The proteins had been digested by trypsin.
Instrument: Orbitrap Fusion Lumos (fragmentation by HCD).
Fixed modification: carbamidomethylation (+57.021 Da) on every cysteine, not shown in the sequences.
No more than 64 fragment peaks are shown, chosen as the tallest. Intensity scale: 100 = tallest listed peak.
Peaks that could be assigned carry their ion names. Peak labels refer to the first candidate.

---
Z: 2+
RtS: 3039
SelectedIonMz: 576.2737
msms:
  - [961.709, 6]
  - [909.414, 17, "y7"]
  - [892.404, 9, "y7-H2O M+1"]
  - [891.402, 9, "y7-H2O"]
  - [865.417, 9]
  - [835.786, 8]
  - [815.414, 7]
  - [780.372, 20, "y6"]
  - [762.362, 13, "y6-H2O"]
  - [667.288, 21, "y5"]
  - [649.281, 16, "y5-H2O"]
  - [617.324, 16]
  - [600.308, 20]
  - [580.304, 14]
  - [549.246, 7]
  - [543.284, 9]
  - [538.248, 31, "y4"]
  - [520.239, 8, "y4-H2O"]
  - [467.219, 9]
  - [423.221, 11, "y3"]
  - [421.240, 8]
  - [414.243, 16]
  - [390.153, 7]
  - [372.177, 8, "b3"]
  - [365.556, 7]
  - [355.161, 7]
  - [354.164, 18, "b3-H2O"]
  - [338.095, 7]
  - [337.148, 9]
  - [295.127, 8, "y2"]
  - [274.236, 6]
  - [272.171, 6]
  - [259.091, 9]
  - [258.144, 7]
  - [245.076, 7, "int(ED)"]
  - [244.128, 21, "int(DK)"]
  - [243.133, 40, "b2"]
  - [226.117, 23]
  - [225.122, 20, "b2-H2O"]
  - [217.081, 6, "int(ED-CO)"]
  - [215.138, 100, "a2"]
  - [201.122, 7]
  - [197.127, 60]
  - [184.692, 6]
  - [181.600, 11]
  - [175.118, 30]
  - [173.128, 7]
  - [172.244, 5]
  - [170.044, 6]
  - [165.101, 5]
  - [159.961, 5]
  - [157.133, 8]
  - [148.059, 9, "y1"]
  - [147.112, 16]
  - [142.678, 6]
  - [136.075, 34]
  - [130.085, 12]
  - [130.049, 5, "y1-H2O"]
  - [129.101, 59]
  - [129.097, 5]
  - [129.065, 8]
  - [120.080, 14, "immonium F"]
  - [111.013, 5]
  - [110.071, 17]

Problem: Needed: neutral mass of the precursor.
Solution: Neutral mass: 1150.533 Da; formula: (m/z − 1.00728) × 2.

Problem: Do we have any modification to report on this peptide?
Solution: No modification to report.

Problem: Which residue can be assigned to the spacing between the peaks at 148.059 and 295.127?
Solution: Observed difference: 147.068. Matching residue: phenylalanine (F). Residue mass: 147.068.

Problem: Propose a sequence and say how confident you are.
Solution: EIELEDKFE
Est. probability: 99%

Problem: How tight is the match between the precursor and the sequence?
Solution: From the calculated m/z, 576.2770, an error of -5.7 ppm follows.

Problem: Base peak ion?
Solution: m/z 215.138 corresponds to a2, i.e. the first 2 residues (EI), charge 1+, minus CO.